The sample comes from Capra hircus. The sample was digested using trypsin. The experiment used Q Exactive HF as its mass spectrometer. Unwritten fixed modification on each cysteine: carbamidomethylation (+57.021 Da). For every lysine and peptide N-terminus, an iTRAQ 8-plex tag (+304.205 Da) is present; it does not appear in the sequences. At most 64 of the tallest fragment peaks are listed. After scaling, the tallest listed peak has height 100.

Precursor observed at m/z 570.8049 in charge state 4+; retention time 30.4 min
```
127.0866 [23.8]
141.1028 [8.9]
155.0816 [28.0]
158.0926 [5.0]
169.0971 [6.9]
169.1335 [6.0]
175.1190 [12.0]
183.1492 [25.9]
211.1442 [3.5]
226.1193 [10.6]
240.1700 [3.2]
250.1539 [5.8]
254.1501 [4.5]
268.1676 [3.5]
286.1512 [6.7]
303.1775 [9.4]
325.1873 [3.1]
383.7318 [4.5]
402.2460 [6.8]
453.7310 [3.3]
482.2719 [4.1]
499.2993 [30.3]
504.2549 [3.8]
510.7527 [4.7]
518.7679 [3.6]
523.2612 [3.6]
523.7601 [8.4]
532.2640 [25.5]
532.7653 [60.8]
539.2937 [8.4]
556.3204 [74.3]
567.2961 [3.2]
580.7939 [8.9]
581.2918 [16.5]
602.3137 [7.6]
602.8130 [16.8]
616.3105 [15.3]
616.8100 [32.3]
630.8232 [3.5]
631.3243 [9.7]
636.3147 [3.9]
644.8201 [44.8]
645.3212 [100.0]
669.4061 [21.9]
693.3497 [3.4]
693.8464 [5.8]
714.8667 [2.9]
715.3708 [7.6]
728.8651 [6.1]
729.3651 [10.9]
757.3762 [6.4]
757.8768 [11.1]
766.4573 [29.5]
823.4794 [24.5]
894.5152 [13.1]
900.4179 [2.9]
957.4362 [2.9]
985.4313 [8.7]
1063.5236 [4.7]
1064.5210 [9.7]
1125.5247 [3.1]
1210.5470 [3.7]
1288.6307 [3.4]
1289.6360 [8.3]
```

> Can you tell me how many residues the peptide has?
22 residues.

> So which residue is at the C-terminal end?
Arginine, written R.

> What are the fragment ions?
  645.3212 b11^2
  556.3204 y6
  532.7653 b8^2
  616.8100 b10^2
  499.2993 y5
  766.4573 y8
  155.0816 internal-GP
  183.1492 internal-PI-28
  823.4794 y9
  127.0866 internal-GP-28
  669.4061 y7
  581.2918 b9^2
  894.5152 y10
  175.1190 y1
  757.8768 b14^2
  729.3651 b13^2
  226.1193 internal-GPA
  1064.5210 b8
  303.1775 y3
  141.1028 internal-PA-28
  523.7601 b8-18^2
  539.2937 y6-17
  1289.6360 b11
  169.0971 internal-PA
  402.2460 y4
  286.1512 y3-17
  693.8464 b12^2
  250.1539 y5^2
  158.0926 y1-17
  383.7318 y8^2
  254.1501 internal-GPV
  482.2719 y5-17
  636.3147 b11-18^2
  504.2549 b7^2
  268.1676 internal-GPI
  211.1442 internal-PI
  453.7310 b6^2
  325.1873 internal-GPIG

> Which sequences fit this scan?
SGDRGETGPAGPAGPIGPVGAR
Probability correct: 99%